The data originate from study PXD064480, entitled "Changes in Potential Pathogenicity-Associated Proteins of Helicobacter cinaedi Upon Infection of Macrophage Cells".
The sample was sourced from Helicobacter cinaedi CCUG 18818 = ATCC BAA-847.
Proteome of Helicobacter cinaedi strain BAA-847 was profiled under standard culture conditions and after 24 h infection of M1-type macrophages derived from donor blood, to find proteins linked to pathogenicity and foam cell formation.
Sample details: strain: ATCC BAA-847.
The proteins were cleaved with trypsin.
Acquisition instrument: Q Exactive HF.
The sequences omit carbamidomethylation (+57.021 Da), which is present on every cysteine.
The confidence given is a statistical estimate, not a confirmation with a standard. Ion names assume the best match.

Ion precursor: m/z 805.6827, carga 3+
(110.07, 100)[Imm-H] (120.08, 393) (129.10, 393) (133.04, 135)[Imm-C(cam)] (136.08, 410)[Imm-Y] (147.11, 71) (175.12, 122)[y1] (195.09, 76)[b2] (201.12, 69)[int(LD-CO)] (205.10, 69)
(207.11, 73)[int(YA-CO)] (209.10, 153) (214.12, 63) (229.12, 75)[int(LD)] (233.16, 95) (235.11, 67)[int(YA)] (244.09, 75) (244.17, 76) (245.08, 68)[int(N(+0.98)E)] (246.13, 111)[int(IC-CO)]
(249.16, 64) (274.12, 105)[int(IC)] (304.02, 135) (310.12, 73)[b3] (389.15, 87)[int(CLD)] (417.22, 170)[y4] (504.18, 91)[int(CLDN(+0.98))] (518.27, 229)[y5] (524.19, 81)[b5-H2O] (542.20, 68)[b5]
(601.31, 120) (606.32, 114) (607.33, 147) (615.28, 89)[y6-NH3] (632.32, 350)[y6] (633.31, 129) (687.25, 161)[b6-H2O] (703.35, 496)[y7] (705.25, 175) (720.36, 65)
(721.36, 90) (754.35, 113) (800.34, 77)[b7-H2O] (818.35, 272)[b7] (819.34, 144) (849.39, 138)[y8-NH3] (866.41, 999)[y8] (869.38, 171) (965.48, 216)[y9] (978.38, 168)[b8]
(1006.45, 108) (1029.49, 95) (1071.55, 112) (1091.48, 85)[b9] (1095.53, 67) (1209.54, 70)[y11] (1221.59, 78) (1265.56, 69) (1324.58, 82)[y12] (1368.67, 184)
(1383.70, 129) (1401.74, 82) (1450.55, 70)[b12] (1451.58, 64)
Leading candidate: GHDMTYICLDN(+0.98)EVYANTGGQR
ID confidence: probable
Modified residues: deamidation on N11
Share of listed intensity explained: 59%
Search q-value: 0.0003
Protein's organism: Helicobacter cinaedi
Observed mass: 2414.026 Da